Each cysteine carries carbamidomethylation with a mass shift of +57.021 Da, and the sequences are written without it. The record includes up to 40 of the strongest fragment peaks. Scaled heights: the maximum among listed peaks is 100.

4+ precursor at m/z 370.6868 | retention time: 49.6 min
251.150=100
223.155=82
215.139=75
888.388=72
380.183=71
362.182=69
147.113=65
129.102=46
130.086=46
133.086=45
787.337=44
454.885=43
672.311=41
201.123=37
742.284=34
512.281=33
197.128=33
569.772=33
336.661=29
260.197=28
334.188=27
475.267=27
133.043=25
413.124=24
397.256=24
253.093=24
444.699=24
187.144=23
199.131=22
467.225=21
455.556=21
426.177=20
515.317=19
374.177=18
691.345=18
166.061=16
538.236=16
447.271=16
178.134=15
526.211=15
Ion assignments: y1 +K 147.113 | y2 +I 260.197 | y3 +H 397.256 | y3++ 199.131 | y4 +D 512.281 | y5 +C 672.311 | y5++ 336.661 | y6 +D 787.337 | y7 +T 888.388 | y7++ 444.699 | y9++ +HI 569.772 | y9+++ 380.183 | y1-H2O 129.102 | y1-NH3 130.086 | a2 201.123 | int. CDH 413.124 | int. HITD 467.225 | int. CDHI 526.211 | immonium C(cam) 133.043
Possible sequences:
#1 VELHITDCDHIK | 99%
Mods: only the fixed ones
Elemental formula: C63H102N18O21S
Calculated monoisotopic mass: 1478.7188 Da
Precursor error: -0.5 ppm
Share of listed intensity explained: 49%
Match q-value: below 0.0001
From protein: Uncharacterized protein LOC113494674 (LOC113494674, A0A7E5VKN5)
Organism: Trichoplusia ni
Order not shown by the fragments: V1-L3, H4-I5

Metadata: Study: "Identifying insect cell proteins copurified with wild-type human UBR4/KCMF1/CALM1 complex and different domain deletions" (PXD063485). The sample originates from Trichoplusia ni. Sample conditions: strain: High Five cells; material: purified recombinant human UBR4/KCMF1/CALM1 complex with copurified insect proteins; extract: HisTrap affinity and size-exclusion purification. Proteins were digested with trypsin. The instrument in this experiment was Orbitrap Exploris 480; ions were fragmented by HCD.